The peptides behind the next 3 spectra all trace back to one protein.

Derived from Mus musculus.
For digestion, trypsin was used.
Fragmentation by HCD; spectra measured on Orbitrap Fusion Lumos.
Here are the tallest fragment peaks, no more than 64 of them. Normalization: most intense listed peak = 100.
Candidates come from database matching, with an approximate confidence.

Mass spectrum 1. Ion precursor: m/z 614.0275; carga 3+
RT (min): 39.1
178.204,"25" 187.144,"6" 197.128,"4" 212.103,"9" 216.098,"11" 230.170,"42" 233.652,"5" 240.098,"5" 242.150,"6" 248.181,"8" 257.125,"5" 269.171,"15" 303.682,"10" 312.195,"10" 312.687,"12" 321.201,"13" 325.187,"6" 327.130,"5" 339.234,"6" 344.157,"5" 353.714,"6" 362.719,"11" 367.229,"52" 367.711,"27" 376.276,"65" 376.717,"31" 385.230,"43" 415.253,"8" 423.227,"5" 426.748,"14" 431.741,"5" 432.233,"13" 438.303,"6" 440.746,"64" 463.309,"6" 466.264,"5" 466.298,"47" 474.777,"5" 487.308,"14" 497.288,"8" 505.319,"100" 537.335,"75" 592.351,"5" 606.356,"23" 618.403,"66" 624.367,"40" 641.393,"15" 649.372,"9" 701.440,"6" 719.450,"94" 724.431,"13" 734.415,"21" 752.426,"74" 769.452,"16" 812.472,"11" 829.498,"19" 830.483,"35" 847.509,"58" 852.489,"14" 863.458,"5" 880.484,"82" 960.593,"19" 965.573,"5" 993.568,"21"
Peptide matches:
* (tmt)-HVASQQIQTLEK(tmt) (almost certain)
Peak annotations: 216.10 internal SQ, 230.17 tag ion, 233.65 b2++, 242.15 internal QI, 257.13 internal QQ, 269.17 b3++, 303.68 b4-H2O++, 312.69 b4++, 339.23 a1, 344.16 internal SQQ, 367.23 b1, 367.71 b5-H2O++, 376.28 y1, 376.72 b5++, 415.25 y5-H2O++, 431.74 b6-H2O++, 432.23 b6-NH3++, 438.30 a2, 440.75 b6++, 466.30 b2, 487.31 y2-H2O, 497.29 b7++, 505.32 y2, 537.34 b3, 606.36 b4-H2O, 618.40 y3, 624.37 b4, 701.44 y4-H2O, 719.45 y4, 724.43 a5, 734.42 b5-H2O, 752.43 b5, 829.50 y5-H2O, 830.48 y5-NH3, 847.51 y5, 852.49 a6, 863.46 b6-NH3, 880.48 b6, 960.59 y6, 965.57 a7, 993.57 b7

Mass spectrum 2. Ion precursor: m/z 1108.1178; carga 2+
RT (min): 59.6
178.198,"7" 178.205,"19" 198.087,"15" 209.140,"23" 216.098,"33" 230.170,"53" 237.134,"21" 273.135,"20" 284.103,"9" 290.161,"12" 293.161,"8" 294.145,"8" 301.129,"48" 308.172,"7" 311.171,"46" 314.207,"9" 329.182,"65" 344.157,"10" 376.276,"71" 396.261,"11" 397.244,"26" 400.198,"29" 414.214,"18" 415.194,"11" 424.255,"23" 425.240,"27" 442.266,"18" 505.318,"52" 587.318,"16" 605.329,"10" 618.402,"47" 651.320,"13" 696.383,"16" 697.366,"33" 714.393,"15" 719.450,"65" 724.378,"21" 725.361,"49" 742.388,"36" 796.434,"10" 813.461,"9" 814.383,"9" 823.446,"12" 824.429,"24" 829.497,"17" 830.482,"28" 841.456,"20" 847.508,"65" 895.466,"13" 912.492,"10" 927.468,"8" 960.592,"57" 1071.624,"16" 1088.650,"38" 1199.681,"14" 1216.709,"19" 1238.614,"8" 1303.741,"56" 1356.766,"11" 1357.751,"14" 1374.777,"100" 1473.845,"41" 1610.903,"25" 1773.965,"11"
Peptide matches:
* QSLIYHVASQQIQTLEK(tmt) (almost certain)
Peak annotations: 198.09 b2-H2O, 209.14 internal HV-CO, 216.10 b2, 230.17 tag ion, 237.13 internal HV, 273.14 internal YH-CO, 301.13 internal YH, 308.17 internal HVA, 311.17 b3-H2O, 314.21 internal SLI, 329.18 b3, 344.16 internal SQQ, 376.28 y1, 400.20 internal YHV, 414.21 internal IYH, 415.19 internal ASQQ, 424.26 b4-H2O, 425.24 b4-NH3, 442.27 b4, 505.32 y2, 587.32 b5-H2O, 605.33 b5, 618.40 y3, 714.39 a6, 719.45 y4, 724.38 b6-H2O, 725.36 b6-NH3, 742.39 b6, 813.46 a7, 823.45 b7-H2O, 824.43 b7-NH3, 829.50 y5-H2O, 830.48 y5-NH3, 841.46 b7, 847.51 y5, 895.47 b8-NH3, 912.49 b8, 960.59 y6, 1071.62 y7-NH3, 1088.65 y7, 1199.68 y8-NH3, 1216.71 y8, 1238.61 b11-NH3, 1303.74 y9, 1356.77 y10-H2O, 1357.75 y10-NH3, 1374.78 y10, 1473.85 y11, 1610.90 y12, 1773.97 y13

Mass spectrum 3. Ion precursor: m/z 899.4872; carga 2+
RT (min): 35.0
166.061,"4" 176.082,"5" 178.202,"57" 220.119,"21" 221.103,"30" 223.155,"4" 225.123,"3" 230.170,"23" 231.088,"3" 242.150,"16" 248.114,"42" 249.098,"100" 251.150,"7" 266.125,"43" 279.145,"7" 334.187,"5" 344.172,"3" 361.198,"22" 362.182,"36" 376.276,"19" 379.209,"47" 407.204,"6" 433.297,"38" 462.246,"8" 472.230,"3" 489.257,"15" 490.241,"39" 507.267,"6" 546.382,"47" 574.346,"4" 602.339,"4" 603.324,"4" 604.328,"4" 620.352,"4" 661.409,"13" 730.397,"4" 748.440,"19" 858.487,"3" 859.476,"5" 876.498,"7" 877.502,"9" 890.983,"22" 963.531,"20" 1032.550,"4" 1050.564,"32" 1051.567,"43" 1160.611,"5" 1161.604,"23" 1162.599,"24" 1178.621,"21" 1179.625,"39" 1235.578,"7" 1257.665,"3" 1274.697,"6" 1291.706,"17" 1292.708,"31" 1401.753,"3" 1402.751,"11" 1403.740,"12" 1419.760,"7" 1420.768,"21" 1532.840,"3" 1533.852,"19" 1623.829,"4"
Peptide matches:
* QHLQIQSSQSDLGK(tmt) (almost certain)
Peak annotations: 223.16 internal HL-CO, 230.17 tag ion, 242.15 internal LQ, 248.11 b2-H2O, 249.10 b2-NH3, 251.15 internal HL, 266.13 b2, 361.20 b3-H2O, 362.18 b3-NH3, 376.28 y1, 379.21 b3, 433.30 y2, 489.26 b4-H2O, 490.24 b4-NH3, 507.27 b4, 546.38 y3, 602.34 b5-H2O, 603.32 b5-NH3, 620.35 b5, 661.41 y4, 730.40 b6-H2O, 748.44 y5, 858.49 y6-H2O, 859.48 y6-NH3, 876.50 y6, 963.53 y7, 1032.55 y8-H2O, 1050.56 y8, 1160.61 y9-H2O, 1161.60 y9-NH3, 1162.60 y9-NH3 13C, 1178.62 y9, 1291.71 y10, 1401.75 y11-H2O, 1419.76 y11, 1532.84 y12

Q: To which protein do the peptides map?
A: Glycine N-acyltransferase-like protein Keg1 (Keg1, Q9DCY0).

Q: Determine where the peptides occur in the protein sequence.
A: QHLQIQSSQSDLGK (99-112), QSLIYHVASQQIQTLEK (239-255), HVASQQIQTLEK (244-255).

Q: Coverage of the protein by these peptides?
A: They cover 11% of the protein, 31 of its 295 residues.